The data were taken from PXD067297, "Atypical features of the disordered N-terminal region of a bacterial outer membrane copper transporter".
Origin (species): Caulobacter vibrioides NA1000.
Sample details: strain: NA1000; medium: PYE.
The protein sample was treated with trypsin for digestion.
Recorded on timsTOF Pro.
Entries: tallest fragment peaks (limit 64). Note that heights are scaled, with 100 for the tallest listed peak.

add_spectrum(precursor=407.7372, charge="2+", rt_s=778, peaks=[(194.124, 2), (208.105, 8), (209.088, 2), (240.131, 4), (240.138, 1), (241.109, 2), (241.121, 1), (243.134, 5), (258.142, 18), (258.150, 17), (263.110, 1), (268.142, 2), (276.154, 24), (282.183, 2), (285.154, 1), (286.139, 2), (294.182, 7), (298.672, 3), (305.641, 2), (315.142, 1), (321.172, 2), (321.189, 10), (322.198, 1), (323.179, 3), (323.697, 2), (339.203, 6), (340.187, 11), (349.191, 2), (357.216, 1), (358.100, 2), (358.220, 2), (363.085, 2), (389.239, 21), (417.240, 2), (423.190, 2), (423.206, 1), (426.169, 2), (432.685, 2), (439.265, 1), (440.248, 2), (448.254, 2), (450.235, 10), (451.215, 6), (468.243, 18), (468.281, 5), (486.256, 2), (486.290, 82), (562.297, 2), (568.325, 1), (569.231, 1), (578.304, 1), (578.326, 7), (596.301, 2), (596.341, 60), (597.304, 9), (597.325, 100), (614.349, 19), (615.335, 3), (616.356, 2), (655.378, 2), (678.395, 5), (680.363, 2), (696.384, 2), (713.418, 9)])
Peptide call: TVQPIEK (confidence 0.99)
Mods: none; Formula: C36H63N9O12; Monoisotopic mass: 813.4596 Da; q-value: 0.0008; Taxon: Caulobacter vibrioides; Order not fixed by the main ion series: E6-K7
Fragment ions: int IE at 243.134, y2-H2O at 258.142, y2 at 276.154, y5-H2O^2+ at 298.672, int QPI at 339.203, int PIE at 340.187, y6^2+ at 357.216, y3 at 389.239, int QPIE at 468.243, y4-H2O at 468.281, y4 at 486.290, y5-H2O at 596.341, y5-NH3 at 597.325, y5 at 614.349, y6 at 713.418